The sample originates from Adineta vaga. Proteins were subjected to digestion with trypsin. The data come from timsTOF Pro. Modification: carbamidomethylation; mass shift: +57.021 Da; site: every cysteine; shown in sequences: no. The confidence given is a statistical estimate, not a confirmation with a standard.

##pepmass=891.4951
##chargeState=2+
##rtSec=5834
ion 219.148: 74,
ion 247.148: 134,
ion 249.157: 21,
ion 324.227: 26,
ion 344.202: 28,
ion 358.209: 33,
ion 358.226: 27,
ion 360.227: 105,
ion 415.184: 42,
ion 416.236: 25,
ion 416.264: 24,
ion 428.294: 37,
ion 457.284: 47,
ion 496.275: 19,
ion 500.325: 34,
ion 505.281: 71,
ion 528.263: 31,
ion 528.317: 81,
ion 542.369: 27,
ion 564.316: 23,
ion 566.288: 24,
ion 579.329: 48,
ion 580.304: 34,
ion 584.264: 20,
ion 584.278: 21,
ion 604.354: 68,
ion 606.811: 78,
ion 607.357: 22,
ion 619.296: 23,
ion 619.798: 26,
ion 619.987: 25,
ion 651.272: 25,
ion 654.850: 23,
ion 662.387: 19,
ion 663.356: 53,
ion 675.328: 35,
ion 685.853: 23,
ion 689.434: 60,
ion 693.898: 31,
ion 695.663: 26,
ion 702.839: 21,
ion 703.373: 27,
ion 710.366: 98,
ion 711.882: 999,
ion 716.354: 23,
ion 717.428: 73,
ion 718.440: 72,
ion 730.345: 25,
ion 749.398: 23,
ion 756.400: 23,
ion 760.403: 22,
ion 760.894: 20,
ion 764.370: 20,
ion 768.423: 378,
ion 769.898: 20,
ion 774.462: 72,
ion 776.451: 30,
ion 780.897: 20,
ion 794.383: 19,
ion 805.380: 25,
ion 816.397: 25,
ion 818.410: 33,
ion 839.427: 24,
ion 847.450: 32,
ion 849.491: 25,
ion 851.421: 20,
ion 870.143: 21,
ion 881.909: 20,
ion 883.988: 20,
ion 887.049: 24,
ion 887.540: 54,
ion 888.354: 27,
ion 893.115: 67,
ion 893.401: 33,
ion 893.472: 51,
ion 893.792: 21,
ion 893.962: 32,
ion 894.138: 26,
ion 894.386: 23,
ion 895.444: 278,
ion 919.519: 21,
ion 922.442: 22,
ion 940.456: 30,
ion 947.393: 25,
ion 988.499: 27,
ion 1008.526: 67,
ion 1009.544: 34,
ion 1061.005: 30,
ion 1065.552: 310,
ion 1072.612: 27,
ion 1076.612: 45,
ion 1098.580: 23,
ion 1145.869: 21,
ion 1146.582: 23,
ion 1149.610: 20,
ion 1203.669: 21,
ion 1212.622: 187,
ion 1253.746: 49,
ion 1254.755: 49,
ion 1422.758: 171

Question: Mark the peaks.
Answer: y3 +LQR at 416.264, y4 +Y at 579.329, y5 +M at 710.366, y7 +GQ at 895.444, y8 +L at 1008.526, y9 +G at 1065.552, y10 +F at 1212.622, y10^2 at 606.811, y11^2 +L at 663.356, y12 +P at 1422.758, y12^2 at 711.882, y13^2 +L at 768.423, b2 +FV at 247.148, b3 +L at 360.227, b4 +P at 457.284, b6 +LF at 717.428, b7 +G at 774.462, b8 +L at 887.540, b10 +GQ at 1072.612, b11 +M at 1203.669, y11-NH3^2 at 654.850, y12-NH3^2 at 703.373, a2 at 219.148, a6 at 689.434, int(LPL) at 324.227, int(PLFGL) at 528.317

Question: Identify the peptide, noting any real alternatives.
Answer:
* FVLPLFGLGQMYLQR, probability 99%

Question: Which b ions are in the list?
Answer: b2, b3, b4, b6, b7, b8, b10 and b11.